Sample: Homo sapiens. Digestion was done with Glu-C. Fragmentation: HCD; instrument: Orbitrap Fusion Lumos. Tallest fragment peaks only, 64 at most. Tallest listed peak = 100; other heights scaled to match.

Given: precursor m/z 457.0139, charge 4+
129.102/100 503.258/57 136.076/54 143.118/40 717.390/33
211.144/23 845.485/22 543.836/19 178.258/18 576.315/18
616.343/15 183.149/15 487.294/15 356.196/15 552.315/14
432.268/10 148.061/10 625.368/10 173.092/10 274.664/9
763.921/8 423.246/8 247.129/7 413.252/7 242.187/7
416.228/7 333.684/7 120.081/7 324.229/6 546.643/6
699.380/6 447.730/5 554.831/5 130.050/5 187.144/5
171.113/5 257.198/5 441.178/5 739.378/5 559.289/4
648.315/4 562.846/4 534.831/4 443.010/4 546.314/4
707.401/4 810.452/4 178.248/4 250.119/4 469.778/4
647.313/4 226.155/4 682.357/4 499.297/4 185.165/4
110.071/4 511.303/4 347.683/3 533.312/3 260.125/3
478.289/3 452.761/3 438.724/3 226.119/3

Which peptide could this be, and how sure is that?
GLKNYYLKKTISRSPG [0.99]

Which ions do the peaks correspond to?
136.076 (imm. Y), 143.118 (a2), 171.113 (b2), 173.092 (y2), 242.187 (LK internal), 257.198 (KK internal), 260.125 (y3), 413.252 (b4), 416.228 (y4), 423.246 (y8++), 441.178 (NYY internal), 452.761 (precursor-NH3++++), 478.289 (y9-H2O++), 487.294 (y9++), 503.258 (y5), 534.831 (y10-H2O++), 543.836 (y10++), 546.314 (b9-NH3++), 552.315 (y14+++), 554.831 (b9++), 559.289 (b5-NH3), 576.315 (b5), 616.343 (y6), 625.368 (y11++), 699.380 (y7-H2O), 717.390 (y7), 739.378 (b6), 763.921 (y13++), 845.485 (y8)

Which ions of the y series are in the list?
y2, y3, y4, y5, y6, y7, y8, y9, y10, y11, y13 and y14.